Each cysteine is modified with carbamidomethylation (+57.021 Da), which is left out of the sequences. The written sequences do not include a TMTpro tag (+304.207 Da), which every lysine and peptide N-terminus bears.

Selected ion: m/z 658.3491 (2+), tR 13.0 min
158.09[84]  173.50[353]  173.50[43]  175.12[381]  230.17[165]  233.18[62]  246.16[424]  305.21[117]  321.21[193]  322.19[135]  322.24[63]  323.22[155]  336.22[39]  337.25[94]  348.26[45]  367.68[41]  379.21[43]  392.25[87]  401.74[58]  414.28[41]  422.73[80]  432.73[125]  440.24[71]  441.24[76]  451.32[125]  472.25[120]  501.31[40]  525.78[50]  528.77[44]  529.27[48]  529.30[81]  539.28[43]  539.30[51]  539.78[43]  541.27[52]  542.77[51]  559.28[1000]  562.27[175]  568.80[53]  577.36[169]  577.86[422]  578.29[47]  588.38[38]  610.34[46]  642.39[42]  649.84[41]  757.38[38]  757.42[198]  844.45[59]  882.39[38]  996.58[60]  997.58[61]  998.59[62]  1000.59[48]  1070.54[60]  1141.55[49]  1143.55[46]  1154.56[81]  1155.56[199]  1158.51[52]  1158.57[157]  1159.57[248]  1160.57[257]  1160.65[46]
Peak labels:
y1 +R	175.12
y2 +A	246.16
y4 +PE	472.25
y5 +S	559.28
b1 +S	392.25
b2 +H	529.30
b3 +L	642.39
b4 +D	757.42
b4++	379.21
b5 +S	844.45
b5++	422.73
b7 +PE	1070.54
y1-NH3	158.09
y5-H2O	541.27
a2	501.31
cleaved tag	305.21
Leading candidate: SHLDSPEAR, 0.99
Mods: only the fixed ones
Formula: C49[13C]7H91N15[15N]2O19
Theoretical neutral mass: 1314.6853 Da
Precursor mass error: -1.2 ppm
Explained intensity: 38%
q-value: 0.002
Taxon: Rattus norvegicus
Measured neutral mass: 1314.684 Da
Order taken from the database: P6-E7

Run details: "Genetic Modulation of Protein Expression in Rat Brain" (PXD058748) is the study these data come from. The specimen is from Rattus norvegicus. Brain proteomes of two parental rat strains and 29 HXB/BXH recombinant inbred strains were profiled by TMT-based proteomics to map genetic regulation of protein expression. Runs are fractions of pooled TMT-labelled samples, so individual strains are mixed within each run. Enzymatic digestion was performed using trypsin. Fragmentation by HCD; spectra measured on Orbitrap Fusion.